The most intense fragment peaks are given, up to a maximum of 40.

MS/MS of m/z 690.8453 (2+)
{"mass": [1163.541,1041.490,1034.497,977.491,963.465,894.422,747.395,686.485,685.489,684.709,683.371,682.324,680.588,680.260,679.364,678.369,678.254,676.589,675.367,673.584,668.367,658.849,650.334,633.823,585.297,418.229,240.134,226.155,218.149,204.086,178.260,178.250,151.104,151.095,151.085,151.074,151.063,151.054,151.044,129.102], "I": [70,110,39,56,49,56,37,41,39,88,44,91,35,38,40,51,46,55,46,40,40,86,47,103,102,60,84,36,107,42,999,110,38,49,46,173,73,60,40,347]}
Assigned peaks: y2 (218.15) | y4 (418.23) | y10^2 (585.30) | y11^2 (633.82) | precursor-64^2 (658.85) | y7 (747.40) | y8 (894.42) | b8 (963.47) | y9-64 (977.49) | b9 (1034.50) | y9 (1041.49) | b10 (1163.54)
Peptide: NPKFM[Oxidation]ETVAEKA
Probability correct: 99%
Not ruled out: -
PTMs: oxidation on M5 | Calculated mass: 1379.6755 Da | Mass error: +0.4 ppm | Matched intensity: 24% | Backbone bonds with an ion: 8 of 11 | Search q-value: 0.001 | Protein: Clusterin (CLU, P10909) | Residues: 427-438 | Protein's organism: Homo sapiens | Order not shown by the fragments: E6-V8, K11-A12

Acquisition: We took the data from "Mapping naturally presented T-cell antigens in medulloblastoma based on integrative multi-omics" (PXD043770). The specimen is from Homo sapiens. Take into account that no protease digestion was applied to these peptides. Instrument: Orbitrap Fusion Lumos, HCD.